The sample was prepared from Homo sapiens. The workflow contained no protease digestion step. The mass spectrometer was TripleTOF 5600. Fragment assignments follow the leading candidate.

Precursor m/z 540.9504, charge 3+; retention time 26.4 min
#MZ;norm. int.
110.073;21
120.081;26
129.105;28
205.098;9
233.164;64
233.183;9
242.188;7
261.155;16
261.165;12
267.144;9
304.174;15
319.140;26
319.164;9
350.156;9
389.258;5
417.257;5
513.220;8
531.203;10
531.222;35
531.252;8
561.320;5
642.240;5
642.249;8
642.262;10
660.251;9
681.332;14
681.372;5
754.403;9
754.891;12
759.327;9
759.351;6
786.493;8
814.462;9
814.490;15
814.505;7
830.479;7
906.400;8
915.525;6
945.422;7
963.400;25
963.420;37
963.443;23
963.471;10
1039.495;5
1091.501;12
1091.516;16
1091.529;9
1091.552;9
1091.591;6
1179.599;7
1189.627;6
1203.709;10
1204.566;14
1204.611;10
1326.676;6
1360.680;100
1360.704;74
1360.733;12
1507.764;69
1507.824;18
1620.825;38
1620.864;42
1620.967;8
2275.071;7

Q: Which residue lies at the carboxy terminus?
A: Residue: tyrosine (Y).

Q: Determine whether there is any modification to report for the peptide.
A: No modification to report.

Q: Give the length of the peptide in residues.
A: 14 residues long.

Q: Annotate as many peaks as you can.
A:
y2 +HY 319.140
y4 +PD 531.222
y5 +E 660.251
y6 +V 759.327
y7 +F 906.400
y8 +G 963.420
y9 +K 1091.516
y10 +I 1204.611
y12 +GV 1360.680
y13 +F 1507.764
y13++ 754.403
b2 +IF 261.155
b4 +GV 417.257
y4-H2O 513.220
y5-H2O 642.249
y8-H2O 945.422
a2 233.164
a4 389.258
precursor 1620.825
FG internal 205.098
IK internal 242.188
Imm-H 110.073
Imm-F 120.081

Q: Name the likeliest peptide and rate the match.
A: IFGVIKGFVEPDHY (99%)

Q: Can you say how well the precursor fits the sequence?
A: From the calculated m/z, 540.9522, an error of -3.3 ppm follows.

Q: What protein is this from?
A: Transferrin receptor protein 1 (TFRC, P02786), residues 389 to 402.